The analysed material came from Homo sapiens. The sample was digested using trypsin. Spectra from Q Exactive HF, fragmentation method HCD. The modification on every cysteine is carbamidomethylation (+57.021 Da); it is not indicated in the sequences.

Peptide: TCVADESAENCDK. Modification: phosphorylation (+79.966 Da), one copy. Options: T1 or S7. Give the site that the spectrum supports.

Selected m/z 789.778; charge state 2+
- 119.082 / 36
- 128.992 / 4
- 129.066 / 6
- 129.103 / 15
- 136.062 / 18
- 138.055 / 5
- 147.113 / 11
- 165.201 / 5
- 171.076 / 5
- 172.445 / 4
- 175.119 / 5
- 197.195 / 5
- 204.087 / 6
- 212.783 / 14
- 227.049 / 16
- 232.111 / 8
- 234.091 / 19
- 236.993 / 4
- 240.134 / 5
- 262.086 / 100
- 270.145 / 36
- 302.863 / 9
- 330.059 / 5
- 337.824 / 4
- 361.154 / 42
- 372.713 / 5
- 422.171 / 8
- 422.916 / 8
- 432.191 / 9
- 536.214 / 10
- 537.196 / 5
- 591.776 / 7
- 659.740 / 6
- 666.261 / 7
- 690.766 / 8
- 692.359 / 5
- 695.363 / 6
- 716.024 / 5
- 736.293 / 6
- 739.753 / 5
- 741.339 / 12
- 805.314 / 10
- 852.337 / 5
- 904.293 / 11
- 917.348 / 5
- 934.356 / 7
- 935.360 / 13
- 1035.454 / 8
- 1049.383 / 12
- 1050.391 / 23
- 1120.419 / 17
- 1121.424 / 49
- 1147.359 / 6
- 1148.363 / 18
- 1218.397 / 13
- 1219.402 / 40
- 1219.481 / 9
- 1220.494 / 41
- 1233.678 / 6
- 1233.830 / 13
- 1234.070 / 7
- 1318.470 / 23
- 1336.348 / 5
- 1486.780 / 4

S7 is the site: TCVADES[+79.9663]AENCDK. The evidence from b_2 at 262.086, b_3 at 361.154 and y_10 at 1218.397 fits S7 and not T1.

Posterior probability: 99%
Labelled peaks: y_1 (147.113) | y_3 (422.171) | y_4 (536.214) | y_6 (736.293) | y_9 (1147.359) | y_10 (1218.397) | b_2 (262.086) | b_3 (361.154) | b_4 (432.191) | y_1-H2O (129.103) | y_7-H3PO4 (805.314) | y_8-H3PO4 (934.356) | y_9-H3PO4 (1049.383) | y_10-H3PO4 (1120.419) | y_11-H3PO4 (1219.481) | a_2 (234.091)